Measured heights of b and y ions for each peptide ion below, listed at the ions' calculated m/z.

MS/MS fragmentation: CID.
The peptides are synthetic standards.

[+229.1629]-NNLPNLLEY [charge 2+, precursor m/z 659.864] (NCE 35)
311.124 20 y2
424.208 16 y3
458.256 4 b2
537.292 4 y4
571.340 100 b3
748.388 44 y6
782.436 13 b5
895.520 55 b6
1008.604 65 b7
1137.646 7 b8

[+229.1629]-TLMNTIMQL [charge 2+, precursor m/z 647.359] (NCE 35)
260.160 36 y2
391.201 25 y3
444.302 3 b2
504.285 3 y4
575.342 5 b3
605.333 4 y5
689.385 4 b4
719.376 3 y6
790.433 10 b5
850.416 1 y7
903.517 100 b6
1034.558 44 b7
1162.616 1 b8

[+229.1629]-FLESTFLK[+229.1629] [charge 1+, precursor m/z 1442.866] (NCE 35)
489.360 14 y2
490.323 10 b2
619.365 32 b3
636.428 23 y3
706.397 19 b4
737.476 15 y4
807.445 38 b5
824.508 46 y5
953.551 21 y6
954.513 77 b6
1066.635 35 y7
1067.597 100 b7

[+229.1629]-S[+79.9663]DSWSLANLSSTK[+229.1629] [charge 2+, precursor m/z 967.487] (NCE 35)
376.276 29 y1
397.169 5 b1
475.279 2 y7++
477.323 12 y2
512.195 18 b2
531.821 3 y8++
564.355 12 y3
575.337 2 y9++
599.228 4 b3
651.387 27 y4
668.377 3 y10++
711.893 4 y11++
764.472 20 y5
769.407 4 y12++
785.307 4 b4
878.514 43 y6
949.552 100 y7
985.423 4 b6
1056.460 14 b7
1062.636 21 y8
1149.668 30 y9
1170.503 10 b8
1283.587 10 b9
1335.747 14 y10
1370.619 3 b10
1422.779 39 y11
1537.806 8 y12
1558.699 5 b12

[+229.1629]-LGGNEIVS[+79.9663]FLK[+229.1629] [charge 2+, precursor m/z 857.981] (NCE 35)
343.254 32 b1
376.276 93 y1
400.276 7 b2
451.751 5 y5++
457.297 20 b3
489.360 27 y2
508.293 7 y6++
571.340 33 b4
572.814 17 y7++
636.428 61 y3
658.347 10 y9++
686.857 20 y10++
700.383 50 b5
803.427 51 y4
813.467 100 b6
902.495 12 y5
912.535 26 b7
1015.579 17 y6
1079.534 6 b8
1144.622 7 y7
1226.602 11 b9
1258.665 6 y8
1315.686 8 y9
1339.686 31 b10
1372.708 22 y10

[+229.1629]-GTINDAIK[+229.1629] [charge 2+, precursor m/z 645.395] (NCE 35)
287.192 5 b1
376.276 38 y1
388.239 12 b2
489.360 10 y2
501.323 10 b3
502.303 3 y7++
560.397 99 y3
615.366 12 b4
675.424 8 y4
730.393 100 b5
789.467 16 y5
801.430 18 b6
902.551 8 y6
914.514 19 b7
1003.599 4 y7

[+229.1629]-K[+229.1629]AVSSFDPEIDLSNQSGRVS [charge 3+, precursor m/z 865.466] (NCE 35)
329.736 2 b2++
379.270 4 b3++
418.241 1 y4
422.786 3 b4++
466.302 4 b5++
505.273 3 y5
539.837 4 b6++
587.428 2 b1
588.304 3 y11++
597.350 100 b7++
633.331 2 y6
645.877 2 b8++
658.465 1 b2
701.352 4 y13++
710.398 11 b9++
747.374 7 y7
757.534 2 b3
766.940 7 b10++
824.453 29 b11++
834.406 14 y8
844.566 2 b4
880.995 3 b12++
924.511 3 b13++
931.598 2 b5
947.490 16 y9
981.533 2 b14++
1045.562 4 b15++
1062.517 13 y10
1078.666 2 b6
1089.078 1 b16++
1175.601 6 y11
1193.693 14 b7
1195.639 2 b18++
1304.644 1 y12
1401.697 34 y13
1516.724 1 y14

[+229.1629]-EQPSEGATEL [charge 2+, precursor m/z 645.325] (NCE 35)
261.145 9 y2
359.213 9 b1
362.192 31 y3
433.229 3 y4
487.271 53 b2
490.251 22 y5
584.324 3 b3
619.293 19 y6
671.356 19 b4
800.399 34 b5
803.378 34 y8
857.420 100 b6
928.457 72 b7
931.437 3 y9
1029.505 50 b8
1158.548 3 b9

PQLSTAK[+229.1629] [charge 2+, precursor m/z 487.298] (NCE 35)
226.119 70 b2
318.200 1 y4++
339.203 49 b3
374.742 3 y5++
376.276 38 y1
426.235 15 b4
438.771 4 y6++
447.313 48 y2
527.282 6 b5
548.361 39 y3
598.320 9 b6
635.393 100 y4
748.477 98 y5
876.535 1 y6

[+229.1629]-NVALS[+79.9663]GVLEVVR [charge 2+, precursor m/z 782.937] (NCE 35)
274.187 12 y2
344.213 22 b1
373.256 37 y3
386.240 13 y7++
443.282 37 b2
502.298 33 y4
514.319 40 b3
526.281 11 y9++
561.800 9 y10++
611.334 13 y11++
615.382 34 y5
627.403 51 b4
714.451 57 y6
771.472 100 y7
794.401 2 b5
851.423 6 b6
938.471 16 y8
950.491 27 b7
1051.555 16 y9
1063.575 12 b8
1122.592 30 y10
1192.618 32 b9
1221.660 19 y11
1291.686 19 b10
1390.754 21 b11

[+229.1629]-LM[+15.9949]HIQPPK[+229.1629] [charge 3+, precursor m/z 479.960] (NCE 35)
237.168 11 y2++
285.694 51 y3++
314.178 9 b3++
343.254 1 b1
349.724 2 y4++
370.720 21 b4++
376.276 26 y1
406.266 5 y5++
434.749 100 b5++
473.328 32 y2
490.290 3 b2
531.802 2 b7++
570.381 59 y3
627.349 20 b3
698.440 7 y4
740.433 13 b4
868.491 11 b5